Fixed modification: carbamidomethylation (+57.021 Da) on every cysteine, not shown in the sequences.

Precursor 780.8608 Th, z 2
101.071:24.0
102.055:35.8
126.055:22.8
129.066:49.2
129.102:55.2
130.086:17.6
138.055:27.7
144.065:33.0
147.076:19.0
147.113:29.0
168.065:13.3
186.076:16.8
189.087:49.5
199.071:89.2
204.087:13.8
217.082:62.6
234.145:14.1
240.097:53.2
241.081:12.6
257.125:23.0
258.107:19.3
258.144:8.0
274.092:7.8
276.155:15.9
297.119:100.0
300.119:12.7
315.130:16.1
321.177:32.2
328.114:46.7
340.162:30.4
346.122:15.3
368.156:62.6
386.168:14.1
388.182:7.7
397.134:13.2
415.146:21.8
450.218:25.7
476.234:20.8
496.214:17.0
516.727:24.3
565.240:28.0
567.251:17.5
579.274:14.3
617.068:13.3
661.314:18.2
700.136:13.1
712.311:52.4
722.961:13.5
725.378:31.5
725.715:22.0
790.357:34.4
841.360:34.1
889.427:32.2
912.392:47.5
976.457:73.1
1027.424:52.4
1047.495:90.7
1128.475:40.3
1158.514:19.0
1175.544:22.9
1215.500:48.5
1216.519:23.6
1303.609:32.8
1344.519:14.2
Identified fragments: 147.11 y1 +K, 276.16 y2 +E, 476.23 y4 +AE, 661.31 y6 +NA, 790.36 y7 +E, 889.43 y8 +V, 976.46 y9 +S, 1047.50 y10 +A, 1175.54 y11 +Q, 1303.61 y13 +GA, 258.11 b2 +EQ, 315.13 b3 +G, 386.17 b4 +A, 129.10 y1-18, 130.09 y1-17, 258.14 y2-18, 579.27 y11-18(2+), 240.10 b2-18, 241.08 b2-17, 297.12 b3-18, 368.16 b4-18, 496.21 b5-18, 567.25 b6-18, 102.06 a1, 257.13 QGA internal, 101.07 immonium Q
Suggested sequence: EQGAQASVENAAEEK - near certain
Elemental formula: C62H101N19O28
Calculated monoisotopic mass: 1559.7063 Da
Mass error: +0.5 ppm
Backbone bonds with an ion: 11 of 14
Order taken from the database: E1-Q2, N10-A11, A12-E13
Likely interfering peptide: DTESTDAEFDESSK (2+), giving 217.08 b2, 234.15 y2, 321.18 y3, 346.12 b3, 450.22 y4, 712.31 y6, 841.36 y7, 912.39 y8, 1027.42 y9, 1128.48 y10, 1215.50 y11

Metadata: Sample organism: Homo sapiens. Conditions of this sample: material: ejaculated spermatozoa. Digestion of the proteins employed trypsin. Spectra were acquired by HCD fragmentation.